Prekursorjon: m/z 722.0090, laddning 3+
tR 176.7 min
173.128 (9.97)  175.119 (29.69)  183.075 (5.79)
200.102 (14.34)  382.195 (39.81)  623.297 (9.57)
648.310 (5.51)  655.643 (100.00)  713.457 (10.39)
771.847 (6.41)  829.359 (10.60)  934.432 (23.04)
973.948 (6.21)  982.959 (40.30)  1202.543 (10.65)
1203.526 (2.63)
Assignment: AQPPLDFDLMASDYRPGDR
Confidence: 90%
Next best: -
Mods: none
Error: -0.2 ppm
Share of listed intensity explained: 85%
Bonds covered: 6 of 18
Taxon: Pseudomonas putida
Observed mass: 2163.005 Da
Residues the ladder does not order: A1-Q2, P4-L5, F7-D13, Y14-D18
Ions assigned:
y17^3: 655.643
y17^2: 982.959
y6^2: 382.195
y1: 175.119
y16^2: 934.432
b2: 200.102
y14^2: 829.359
y13^2: 771.847
y17-H2O^2: 973.948
b2-NH3: 183.075

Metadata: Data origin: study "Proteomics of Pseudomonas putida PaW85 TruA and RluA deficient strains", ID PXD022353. Derived from Pseudomonas putida KT2440. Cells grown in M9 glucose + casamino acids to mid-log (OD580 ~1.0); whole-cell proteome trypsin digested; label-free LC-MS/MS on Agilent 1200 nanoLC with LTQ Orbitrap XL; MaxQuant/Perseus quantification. Digestion was done with trypsin. The mass spectrometer was LTQ Orbitrap XL.